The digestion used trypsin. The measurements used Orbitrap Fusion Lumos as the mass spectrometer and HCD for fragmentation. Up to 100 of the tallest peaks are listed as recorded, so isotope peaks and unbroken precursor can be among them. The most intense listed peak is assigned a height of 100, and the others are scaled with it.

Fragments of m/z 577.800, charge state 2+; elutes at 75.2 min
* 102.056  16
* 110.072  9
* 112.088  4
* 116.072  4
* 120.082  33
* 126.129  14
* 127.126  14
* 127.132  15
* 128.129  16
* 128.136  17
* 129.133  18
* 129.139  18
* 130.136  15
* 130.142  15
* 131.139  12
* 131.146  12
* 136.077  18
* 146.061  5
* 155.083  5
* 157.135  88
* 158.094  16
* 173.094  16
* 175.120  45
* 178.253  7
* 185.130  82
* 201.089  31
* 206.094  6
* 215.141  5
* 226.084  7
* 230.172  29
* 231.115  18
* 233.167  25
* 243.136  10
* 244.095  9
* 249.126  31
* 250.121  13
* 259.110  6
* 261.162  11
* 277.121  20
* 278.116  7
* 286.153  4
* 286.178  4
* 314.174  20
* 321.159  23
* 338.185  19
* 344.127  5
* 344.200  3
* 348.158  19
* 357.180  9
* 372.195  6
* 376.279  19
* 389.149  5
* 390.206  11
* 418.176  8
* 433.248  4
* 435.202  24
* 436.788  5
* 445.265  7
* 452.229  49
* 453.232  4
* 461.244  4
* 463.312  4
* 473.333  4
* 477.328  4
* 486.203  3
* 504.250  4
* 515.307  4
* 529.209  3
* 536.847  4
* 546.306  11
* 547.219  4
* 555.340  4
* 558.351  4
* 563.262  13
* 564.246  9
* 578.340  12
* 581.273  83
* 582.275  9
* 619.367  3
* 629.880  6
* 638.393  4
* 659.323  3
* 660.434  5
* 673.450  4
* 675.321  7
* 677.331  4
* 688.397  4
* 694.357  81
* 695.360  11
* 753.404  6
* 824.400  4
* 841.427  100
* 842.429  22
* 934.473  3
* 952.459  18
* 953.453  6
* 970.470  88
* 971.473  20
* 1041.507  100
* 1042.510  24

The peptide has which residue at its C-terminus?
The residue is arginine (R).

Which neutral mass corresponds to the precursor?
Taking the proton mass 1.00728 off the m/z and then multiplying by 2 gives 1153.585 Da.

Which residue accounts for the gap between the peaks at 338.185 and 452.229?
Measured gap 114.044 versus residue mass 114.043: a match to asparagine (N).

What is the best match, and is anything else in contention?
- IAEFIENYR: 0.99

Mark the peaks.
* 102.06 = imm. E
* 112.09 = imm. R-NH3
* 120.08 = imm. F
* 126.13 = tag reporter
* 127.13 = tag reporter
* 127.13 = tag reporter
* 128.13 = tag reporter
* 128.14 = tag reporter
* 129.13 = tag reporter
* 129.14 = tag reporter
* 130.14 = tag reporter
* 130.14 = tag reporter
* 131.14 = tag reporter
* 131.15 = tag reporter
* 136.08 = imm. Y
* 157.14 = a2
* 158.09 = y1-NH3
* 173.09 = internal-AE-CO
* 175.12 = y1
* 185.13 = b2
* 201.09 = internal-AE
* 215.14 = internal-IE-CO
* 226.08 = internal-EN-H2O
* 233.17 = internal-FI-CO
* 243.14 = internal-IE
* 244.10 = internal-EN
* 249.13 = internal-EF-CO
* 250.12 = internal-NY-CO
* 259.11 = internal-EF-H2O
* 261.16 = internal-FI
* 277.12 = internal-EF
* 278.12 = internal-NY
* 286.18 = a3
* 314.17 = b3
* 321.16 = y2-NH3
* 338.19 = y2
* 348.16 = internal-AEF
* 357.18 = internal-IEN
* 372.20 = internal-EFI-H2O
* 390.21 = internal-EFI
* 433.25 = a4
* 435.20 = y3-NH3
* 452.23 = y3
* 453.23 = y3 iso1
* 461.24 = b4
* 504.25 = internal-FIEN
* 563.26 = y4-H2O
* 564.25 = y4-NH3
* 581.27 = y4
* 582.28 = y4 iso1
* 677.33 = y5-NH3
* 694.36 = y5
* 695.36 = y5 iso1
* 824.40 = y6-NH3
* 841.43 = y6
* 842.43 = y6 iso1
* 952.46 = y7-H2O
* 970.47 = y7
* 971.47 = y7 iso1
* 1041.51 = y8
* 1042.51 = y8 iso1

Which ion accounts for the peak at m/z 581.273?
The ion at m/z 581.273 is y4, corresponding to the last 4 residues (ENYR), charge 1+.

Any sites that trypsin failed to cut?
None were missed.

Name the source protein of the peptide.
Polyribonucleotide nucleotidyltransferase (pnp, B8FR00), residues 216 to 224.

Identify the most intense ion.
m/z 841.427 = y6; the last 6 residues (FIENYR), charge 1+.